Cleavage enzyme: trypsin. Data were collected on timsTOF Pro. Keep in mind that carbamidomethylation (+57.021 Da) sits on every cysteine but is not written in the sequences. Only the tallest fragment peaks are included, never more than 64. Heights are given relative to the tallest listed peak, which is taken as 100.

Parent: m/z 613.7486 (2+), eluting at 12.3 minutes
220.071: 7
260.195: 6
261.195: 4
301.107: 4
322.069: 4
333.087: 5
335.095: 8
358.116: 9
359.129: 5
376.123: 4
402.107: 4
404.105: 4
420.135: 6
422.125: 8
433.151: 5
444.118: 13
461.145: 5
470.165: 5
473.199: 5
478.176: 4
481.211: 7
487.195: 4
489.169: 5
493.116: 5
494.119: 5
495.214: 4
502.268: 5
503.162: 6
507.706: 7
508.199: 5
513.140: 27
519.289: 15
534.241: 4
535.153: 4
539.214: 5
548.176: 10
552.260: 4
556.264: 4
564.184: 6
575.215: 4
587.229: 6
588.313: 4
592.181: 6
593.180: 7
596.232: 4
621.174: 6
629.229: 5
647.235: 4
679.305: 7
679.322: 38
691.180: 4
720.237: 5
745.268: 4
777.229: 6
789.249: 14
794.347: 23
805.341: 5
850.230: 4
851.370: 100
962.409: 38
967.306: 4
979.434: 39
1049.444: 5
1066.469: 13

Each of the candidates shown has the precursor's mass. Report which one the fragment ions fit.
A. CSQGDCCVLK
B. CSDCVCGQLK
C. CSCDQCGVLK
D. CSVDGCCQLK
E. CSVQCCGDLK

Option A: CSQGDCCVLK.

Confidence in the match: high, 99%
Ion assignments:
  260.195 y(2)
  519.289 y(4)
  679.322 y(5)
  794.347 y(6)
  851.370 y(7)
  979.434 y(8)
  1066.469 y(9)
  376.123 b(3)
  433.151 b(4)
  548.176 b(5)
  967.306 b(8)
  502.268 y(4)-NH3
  962.409 y(8)-NH3
  481.211 y(8)-H2O++
  1049.444 y(9)-NH3
  358.116 b(3)-H2O
  691.180 b(6)-NH3
  850.230 b(7)-H2O
  220.071 a(2)
  333.087 internal GDC
  420.135 internal CCV
  461.145 internal QGDC
  493.116 internal GDCC